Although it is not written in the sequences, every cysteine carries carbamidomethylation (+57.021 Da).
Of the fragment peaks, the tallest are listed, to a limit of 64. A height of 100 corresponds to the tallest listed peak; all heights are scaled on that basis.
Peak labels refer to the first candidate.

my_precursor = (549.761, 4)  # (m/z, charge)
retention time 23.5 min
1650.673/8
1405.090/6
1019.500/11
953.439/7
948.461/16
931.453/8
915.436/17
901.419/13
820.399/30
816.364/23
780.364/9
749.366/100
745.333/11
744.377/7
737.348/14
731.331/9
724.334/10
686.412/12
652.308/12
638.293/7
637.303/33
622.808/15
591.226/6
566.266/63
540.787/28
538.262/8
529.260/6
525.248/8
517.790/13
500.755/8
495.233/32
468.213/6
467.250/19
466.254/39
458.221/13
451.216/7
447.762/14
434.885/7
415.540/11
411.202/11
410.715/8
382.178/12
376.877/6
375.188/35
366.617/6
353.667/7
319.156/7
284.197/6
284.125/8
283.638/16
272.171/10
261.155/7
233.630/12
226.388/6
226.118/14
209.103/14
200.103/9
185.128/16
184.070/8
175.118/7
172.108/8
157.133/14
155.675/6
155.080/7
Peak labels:
mz,ion
155.080,internal-GP
172.108,internal-QA-CO
175.118,y1
200.103,internal-QA
209.103,b2
226.118,internal-PQ
233.630,y4++
283.638,b7++
284.125,internal-PGE
319.156,b8++
353.667,b9-H2O++
375.188,y7++
382.178,b10-H2O++
415.540,y12+++
466.254,y4
495.233,b6
525.248,b14++
566.266,b7
622.808,y12++
637.303,b8
652.308,y6
724.334,b9
749.366,y7
780.364,y17++
820.399,y8
915.436,y21++
948.461,y9
1019.500,y10
Putative peptide: AHSAGAAASGGGGPQAQAPGEPHGR
Confidence: firm
Mods: none; Elemental formula: C89H138N34O32; Calculated monoisotopic mass: 2195.0216 Da; Explained intensity: 60%; Bond coverage: 15 of 24; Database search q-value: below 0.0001; Neutral mass: 2195.015 Da

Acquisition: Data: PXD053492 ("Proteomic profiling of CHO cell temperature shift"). This sample is of Cricetulus griseus origin. Recorded for this sample: strain: CHO-K1 (monoclonal antibody producing); material: cells; medium: SFM-II; treatment: temperature shift to 31 °C. The peptides result from digestion with trypsin. MS/MS on Orbitrap Eclipse, fragmentation by HCD.